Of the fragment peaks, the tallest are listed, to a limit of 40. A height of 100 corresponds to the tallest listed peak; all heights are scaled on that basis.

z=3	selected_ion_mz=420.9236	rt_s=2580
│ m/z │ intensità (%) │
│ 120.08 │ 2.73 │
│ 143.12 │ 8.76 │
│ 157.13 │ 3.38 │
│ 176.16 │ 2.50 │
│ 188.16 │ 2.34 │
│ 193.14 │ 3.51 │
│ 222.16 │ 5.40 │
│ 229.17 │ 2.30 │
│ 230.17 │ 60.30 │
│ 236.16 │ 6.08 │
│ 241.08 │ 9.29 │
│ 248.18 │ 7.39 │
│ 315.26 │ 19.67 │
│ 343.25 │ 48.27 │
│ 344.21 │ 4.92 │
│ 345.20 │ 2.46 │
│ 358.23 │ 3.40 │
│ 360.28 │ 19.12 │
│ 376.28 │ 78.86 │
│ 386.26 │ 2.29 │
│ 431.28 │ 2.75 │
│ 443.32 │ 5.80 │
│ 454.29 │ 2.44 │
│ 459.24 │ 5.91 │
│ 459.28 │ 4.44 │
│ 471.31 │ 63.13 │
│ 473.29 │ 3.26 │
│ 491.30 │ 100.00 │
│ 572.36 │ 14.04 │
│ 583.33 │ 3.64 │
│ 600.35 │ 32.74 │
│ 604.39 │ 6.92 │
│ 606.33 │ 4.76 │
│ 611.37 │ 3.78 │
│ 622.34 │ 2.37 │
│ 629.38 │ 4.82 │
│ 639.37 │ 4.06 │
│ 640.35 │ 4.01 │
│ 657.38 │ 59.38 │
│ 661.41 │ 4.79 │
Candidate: (tmt)-IQEGIDK(tmt) (confidence 99%)
PTMs: a TMT 6/10/11-plex tag on the N-terminus and a TMT 6/10/11-plex tag on K7; Chemical formula: C50[13C]8H99N11[15N]2O17; Calculated mass: 1259.7491 Da; Precursor error: -0.1 ppm; Explained intensity: 82%; Bond coverage: 6 of 6; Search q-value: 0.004; Source protein: Titin (sls, Q9I7U4); Organism: Drosophila melanogaster; Observed mass: 1259.749 Da
Assignments: 376.28 = y1; 491.30 = y2; 604.39 = y3; 661.41 = y4; 343.25 = b1; 471.31 = b2; 600.35 = b3; 657.38 = b4; 473.29 = y2-H2O; 454.29 = b2-NH3; 583.33 = b3-NH3; 639.37 = b4-H2O; 640.35 = b4-NH3; 315.26 = a1; 443.32 = a2; 572.36 = a3; 629.38 = a4; 230.17 = whole tag

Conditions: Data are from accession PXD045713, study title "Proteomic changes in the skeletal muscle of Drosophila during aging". Source organism: Drosophila melanogaster. Recorded for this sample: run type: fraction series; strain: w1118; material: thorax (skeletal muscle), male; mixed conditions: age 1 week and 8 weeks; fraction: 12. The digestion used trypsin. MS instrument: Orbitrap Fusion | fragmentation: HCD.